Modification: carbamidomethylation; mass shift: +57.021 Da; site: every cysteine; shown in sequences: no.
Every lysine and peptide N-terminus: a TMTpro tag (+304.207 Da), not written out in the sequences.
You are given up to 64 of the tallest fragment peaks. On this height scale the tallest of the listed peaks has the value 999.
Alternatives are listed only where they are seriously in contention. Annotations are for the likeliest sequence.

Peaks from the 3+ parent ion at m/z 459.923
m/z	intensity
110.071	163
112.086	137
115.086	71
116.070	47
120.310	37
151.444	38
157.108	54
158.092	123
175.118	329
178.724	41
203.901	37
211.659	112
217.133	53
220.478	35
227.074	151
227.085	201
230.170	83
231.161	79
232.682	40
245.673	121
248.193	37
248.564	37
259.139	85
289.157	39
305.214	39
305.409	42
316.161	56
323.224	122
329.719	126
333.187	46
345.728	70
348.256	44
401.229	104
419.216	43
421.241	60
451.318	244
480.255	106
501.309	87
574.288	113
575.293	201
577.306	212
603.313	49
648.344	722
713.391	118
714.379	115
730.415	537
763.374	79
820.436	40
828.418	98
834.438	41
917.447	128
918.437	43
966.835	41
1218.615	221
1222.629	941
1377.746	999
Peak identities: 112.086 (Imm-R-17), 157.108 (y1-18), 158.092 (y1-17), 175.118 (y1), 231.161 (b1^2+), 259.139 (y2-17), 289.157 (y5^2+), 305.214 (whole tag), 316.161 (y3-17), 333.187 (y3), 401.229 (b5^2+), 480.255 (y4), 501.309 (b2-17), 577.306 (y5), 648.344 (y6), 713.391 (b4-17), 730.415 (b4), 763.374 (y7), 917.447 (y9), 1377.746 (parent)
Likeliest peptide: RGPDAPFGTR
Match confidence: 99%
Alternatives: none
Mods: only the fixed ones
Matched intensity: 51%
Precursor neutral mass: 1376.747 Da
Order taken from the database: G2-P3, G8-T9

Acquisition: Digestion was done with trypsin. Measured on Orbitrap Exploris 480. Charge deconvolution was applied to those fragments whose charge was readable.